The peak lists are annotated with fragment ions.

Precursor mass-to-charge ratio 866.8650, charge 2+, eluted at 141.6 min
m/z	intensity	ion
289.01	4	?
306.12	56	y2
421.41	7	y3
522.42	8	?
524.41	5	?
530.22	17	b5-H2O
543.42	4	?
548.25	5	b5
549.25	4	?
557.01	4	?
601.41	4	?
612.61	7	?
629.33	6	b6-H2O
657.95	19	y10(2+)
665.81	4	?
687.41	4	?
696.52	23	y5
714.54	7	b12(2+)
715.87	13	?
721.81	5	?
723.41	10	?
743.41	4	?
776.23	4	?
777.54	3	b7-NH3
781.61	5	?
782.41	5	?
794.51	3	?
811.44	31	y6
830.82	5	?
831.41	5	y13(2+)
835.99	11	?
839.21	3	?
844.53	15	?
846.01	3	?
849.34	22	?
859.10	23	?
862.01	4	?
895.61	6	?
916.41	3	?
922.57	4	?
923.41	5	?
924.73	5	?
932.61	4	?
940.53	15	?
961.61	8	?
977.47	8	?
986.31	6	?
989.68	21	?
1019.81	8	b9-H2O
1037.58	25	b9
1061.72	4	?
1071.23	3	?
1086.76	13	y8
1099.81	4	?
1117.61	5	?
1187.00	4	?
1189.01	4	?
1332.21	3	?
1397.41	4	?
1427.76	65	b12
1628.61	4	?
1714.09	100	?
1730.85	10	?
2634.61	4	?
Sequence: ATMDEVFKDFQDMR
Conf.: very strong
Other contenders: none close
Formula: C74H113N19O25S2; Precursor mass error: -25.5 ppm; Matched intensity: 41%; Protein: Sulfite reductase, dissimilatory-type, subunit beta (dsrB, A0A975GFU4); Position in protein: 164-177; Protein's organism: Desulfonema limicola; Order not shown by the fragments: T2-D4, F7-K8, F10-Q11, M13-R14

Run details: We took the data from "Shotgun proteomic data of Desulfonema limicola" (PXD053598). Sample from Desulfonema limicola str. Jadebusen. Sample conditions: strain: Jadebusen; material: cells; extract: whole-cell urea/thiourea lysate, tryptic in-solution digest (shotgun). The peptides come from proteins digested with trypsin. These spectra were measured on Bruker Daltonics amaZon series. Fragment m/z values are accurate only to about 0.5.